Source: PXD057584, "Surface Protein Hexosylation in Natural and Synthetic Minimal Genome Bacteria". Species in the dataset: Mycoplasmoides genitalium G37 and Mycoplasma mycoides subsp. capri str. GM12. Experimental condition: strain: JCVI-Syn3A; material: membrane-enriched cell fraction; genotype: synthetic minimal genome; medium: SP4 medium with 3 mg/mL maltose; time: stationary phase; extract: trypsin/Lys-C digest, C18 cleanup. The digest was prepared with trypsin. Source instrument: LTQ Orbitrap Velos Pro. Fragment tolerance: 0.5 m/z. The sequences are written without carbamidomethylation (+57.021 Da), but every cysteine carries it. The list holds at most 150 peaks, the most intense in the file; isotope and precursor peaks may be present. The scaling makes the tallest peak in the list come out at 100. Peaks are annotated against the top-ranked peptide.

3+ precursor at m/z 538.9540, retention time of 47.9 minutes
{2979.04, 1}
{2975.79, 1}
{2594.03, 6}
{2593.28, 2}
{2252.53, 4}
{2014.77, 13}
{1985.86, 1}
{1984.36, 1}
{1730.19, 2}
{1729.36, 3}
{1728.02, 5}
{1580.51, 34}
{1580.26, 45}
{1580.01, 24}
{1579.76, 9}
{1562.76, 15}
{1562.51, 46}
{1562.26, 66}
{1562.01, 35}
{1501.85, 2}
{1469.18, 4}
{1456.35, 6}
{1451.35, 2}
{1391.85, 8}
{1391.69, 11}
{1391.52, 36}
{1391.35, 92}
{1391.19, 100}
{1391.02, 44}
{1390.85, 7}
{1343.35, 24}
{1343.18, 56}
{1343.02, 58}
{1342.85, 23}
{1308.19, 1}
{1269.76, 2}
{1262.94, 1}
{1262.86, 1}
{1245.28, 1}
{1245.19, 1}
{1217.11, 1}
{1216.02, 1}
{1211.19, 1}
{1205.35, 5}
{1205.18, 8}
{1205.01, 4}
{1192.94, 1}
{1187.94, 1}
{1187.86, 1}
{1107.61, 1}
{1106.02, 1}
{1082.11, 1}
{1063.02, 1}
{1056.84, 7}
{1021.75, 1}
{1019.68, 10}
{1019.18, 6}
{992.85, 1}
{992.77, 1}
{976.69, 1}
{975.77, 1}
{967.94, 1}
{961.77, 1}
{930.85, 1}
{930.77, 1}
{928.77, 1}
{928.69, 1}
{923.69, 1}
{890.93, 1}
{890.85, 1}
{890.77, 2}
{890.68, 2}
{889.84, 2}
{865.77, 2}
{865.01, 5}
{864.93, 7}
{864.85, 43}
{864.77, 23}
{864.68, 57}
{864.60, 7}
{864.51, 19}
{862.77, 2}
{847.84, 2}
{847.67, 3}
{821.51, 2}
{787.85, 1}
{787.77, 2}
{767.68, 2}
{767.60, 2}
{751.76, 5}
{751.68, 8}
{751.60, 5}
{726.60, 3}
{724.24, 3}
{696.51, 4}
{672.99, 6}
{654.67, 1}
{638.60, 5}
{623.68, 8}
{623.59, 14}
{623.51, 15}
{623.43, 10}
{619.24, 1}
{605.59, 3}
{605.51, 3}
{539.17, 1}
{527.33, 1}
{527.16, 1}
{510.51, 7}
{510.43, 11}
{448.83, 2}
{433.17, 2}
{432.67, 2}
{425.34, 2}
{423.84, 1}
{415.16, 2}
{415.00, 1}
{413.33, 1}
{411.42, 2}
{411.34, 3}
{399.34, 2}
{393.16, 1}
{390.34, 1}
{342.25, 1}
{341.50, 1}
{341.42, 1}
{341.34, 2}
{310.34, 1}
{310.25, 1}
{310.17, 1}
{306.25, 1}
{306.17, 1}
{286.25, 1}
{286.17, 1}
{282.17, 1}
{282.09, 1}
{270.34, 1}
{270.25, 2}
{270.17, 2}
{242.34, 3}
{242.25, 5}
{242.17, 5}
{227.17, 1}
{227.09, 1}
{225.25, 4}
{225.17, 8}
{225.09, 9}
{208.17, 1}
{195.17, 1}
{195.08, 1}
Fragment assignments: [(638.60, "y5"), (864.68, "y7 +PE"), (433.17, "y7++"), (992.77, "y8 +K"), (1205.01, "y10 +VL"), (1391.19, "y12 +GE"), (225.17, "b2 +SH"), (411.34, "b4 +GE"), (510.43, "b5 +V"), (623.51, "b6 +L"), (751.68, "b7 +K"), (847.67, "y7-NH3"), (605.51, "b6-H2O")]
Plausible peptides:
* SHGEVLKPETINYK (prob. 0.75)
Precursor neutral mass: 1613.840 Da